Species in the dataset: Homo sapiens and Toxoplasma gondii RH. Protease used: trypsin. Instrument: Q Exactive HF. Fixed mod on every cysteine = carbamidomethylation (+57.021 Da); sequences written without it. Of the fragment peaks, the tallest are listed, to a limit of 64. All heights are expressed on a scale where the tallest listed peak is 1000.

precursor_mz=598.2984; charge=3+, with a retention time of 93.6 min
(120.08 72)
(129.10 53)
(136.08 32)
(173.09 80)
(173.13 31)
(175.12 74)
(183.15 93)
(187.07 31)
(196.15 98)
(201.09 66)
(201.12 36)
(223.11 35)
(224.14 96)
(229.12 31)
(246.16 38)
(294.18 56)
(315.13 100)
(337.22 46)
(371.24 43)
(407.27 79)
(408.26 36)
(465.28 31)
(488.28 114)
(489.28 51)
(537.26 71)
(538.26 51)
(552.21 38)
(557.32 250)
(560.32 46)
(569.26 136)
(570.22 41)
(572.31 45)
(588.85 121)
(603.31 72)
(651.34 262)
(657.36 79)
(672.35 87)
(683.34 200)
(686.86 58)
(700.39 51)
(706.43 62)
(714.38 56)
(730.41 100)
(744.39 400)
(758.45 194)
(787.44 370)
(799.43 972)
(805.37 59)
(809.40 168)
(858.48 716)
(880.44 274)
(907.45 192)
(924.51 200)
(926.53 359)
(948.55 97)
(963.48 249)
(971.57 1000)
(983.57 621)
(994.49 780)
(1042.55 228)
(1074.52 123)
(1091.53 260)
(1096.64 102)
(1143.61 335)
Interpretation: GEQIPIQM(ox)AHDWPVR
Confidence in the match: 0.90
Other contenders: -
Modifications: oxidation on M8; Formula: C79H121N23O23S; Calculated mass: 1791.8726 Da; Mass error: +0.4 ppm; Matched intensity: 16%; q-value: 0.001; Source protein: H(+)-transporting two-sector ATPase (BN1205_077490, B6KAW0); Precursor neutral mass: 1791.873 Da; Residues the ladder does not order: G1-E2, P5-M8, P13-V14
Matched peaks: 175.12 -> y1; 371.24 -> y3; 557.32 -> y4; 672.35 -> y5; 809.40 -> y6; 880.44 -> y7; 683.34 -> y11²⁺; 187.07 -> b2; 315.13 -> b3; 963.48 -> y8-CH4SO; 651.34 -> y11-CH4SO²⁺
Looks chimeric with: FATVEVTDKPVDEALR (3+, m/z 597.32): 488.28 -> y4; 603.31 -> y5; 799.43 -> y7; 1042.55 -> y9; 1143.61 -> y10